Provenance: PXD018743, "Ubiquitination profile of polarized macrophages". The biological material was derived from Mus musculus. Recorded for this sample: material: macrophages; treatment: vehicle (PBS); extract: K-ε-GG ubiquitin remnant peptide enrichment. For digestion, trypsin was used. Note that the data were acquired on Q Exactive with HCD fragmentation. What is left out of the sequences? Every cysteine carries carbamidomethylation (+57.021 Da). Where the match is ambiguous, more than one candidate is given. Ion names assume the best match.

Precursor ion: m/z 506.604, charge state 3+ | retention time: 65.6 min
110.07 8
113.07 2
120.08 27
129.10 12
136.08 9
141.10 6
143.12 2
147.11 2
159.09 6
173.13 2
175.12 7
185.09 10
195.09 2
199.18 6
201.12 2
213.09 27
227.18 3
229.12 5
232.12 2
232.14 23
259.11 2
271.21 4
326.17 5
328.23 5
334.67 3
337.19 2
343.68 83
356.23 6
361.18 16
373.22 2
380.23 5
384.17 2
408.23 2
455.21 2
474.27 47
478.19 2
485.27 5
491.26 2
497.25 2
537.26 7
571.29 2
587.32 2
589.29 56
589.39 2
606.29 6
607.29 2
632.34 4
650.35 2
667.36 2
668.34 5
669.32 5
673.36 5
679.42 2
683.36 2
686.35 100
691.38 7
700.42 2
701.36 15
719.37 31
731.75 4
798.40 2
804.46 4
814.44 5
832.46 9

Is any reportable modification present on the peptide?
Yes. Modification entry: a diglycine remnant of ubiquitin on K1.

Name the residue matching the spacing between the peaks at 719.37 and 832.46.
Observed difference: 113.09. Matching residue: leucine or isoleucine (L/I). Residue mass: 113.08.

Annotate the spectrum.
175.12 y1 +R; 232.14 y2 +G; 361.18 y3 +E; 474.27 y4 +L; 589.29 y5 +D; 686.35 y6 +P; 343.68 y6 2+; 356.23 b2 +K(gg)I; 485.27 b3 +E; 632.34 b4 +F; 719.37 b5 +S; 832.46 b6 +L; 571.29 y5-H2O; 669.32 y6-NH3; 334.67 y6-H2O 2+; 701.36 b5-H2O; 814.44 b6-H2O; 328.23 a2; 691.38 a5; 804.46 a6; 173.13 int SL-CO; 185.09 int PD-CO; 201.12 int SL; 213.09 int PD; 229.12 int DL; 326.17 int LPD; 455.21 int PDLE; 120.08 imm. F

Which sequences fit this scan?
K(gg)IEFSLPDLEGR - secure, 99%

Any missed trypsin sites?
Missed cleavages: none.

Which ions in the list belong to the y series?
y1, y2, y3, y4, y5 and y6.

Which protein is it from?
26S proteasome regulatory subunit 7 (Psmc2, P46471), residues 340 to 351.

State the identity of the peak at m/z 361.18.
m/z 361.18 is due to y3, that is, the last 3 residues (EGR), charge 1+.